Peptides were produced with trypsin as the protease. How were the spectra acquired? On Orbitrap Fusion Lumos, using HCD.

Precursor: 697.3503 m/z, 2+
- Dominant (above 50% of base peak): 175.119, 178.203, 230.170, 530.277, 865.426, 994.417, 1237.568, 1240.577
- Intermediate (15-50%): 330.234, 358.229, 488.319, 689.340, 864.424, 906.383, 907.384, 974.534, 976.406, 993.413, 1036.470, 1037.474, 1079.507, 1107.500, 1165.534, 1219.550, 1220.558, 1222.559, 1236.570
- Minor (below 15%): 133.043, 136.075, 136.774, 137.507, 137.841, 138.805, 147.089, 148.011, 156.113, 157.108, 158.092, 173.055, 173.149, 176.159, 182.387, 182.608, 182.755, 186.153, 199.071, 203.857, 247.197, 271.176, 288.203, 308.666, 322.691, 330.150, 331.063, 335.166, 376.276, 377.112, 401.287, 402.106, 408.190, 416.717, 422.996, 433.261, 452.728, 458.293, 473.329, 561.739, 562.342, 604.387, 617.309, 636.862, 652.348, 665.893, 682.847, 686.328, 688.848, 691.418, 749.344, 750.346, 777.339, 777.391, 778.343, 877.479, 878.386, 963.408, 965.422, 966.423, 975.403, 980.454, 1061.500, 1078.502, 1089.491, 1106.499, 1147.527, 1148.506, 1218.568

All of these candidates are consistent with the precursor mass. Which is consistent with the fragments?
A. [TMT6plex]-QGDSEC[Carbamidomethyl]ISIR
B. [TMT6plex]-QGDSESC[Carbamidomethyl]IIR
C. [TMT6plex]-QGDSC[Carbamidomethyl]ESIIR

C, i.e. [TMT6plex]-QGDSC[Carbamidomethyl]ESIIR. b and y ions with a match: 11 for A, 11 for B and 14 for C.

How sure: 0.99
Peak annotations: 133.04 immonium C(cam), 157.11 y1-H2O, 158.09 y1-NH3, 175.12 y1, 230.17 intact tag, 271.18 y2-NH3, 288.20 y2, 330.23 a1, 358.23 b1, 377.11 internal-SC[Carbamidomethyl]E, 401.29 y3, 488.32 y4, 530.28 b3, 617.31 b4, 749.34 a5, 777.34 b5, 777.39 y6, 864.42 y7, 878.39 a6, 906.38 b6, 907.38 b6 iso1, 965.42 a7, 975.40 b7-H2O, 993.41 b7, 1036.47 y9, 1078.50 a8, 1106.50 b8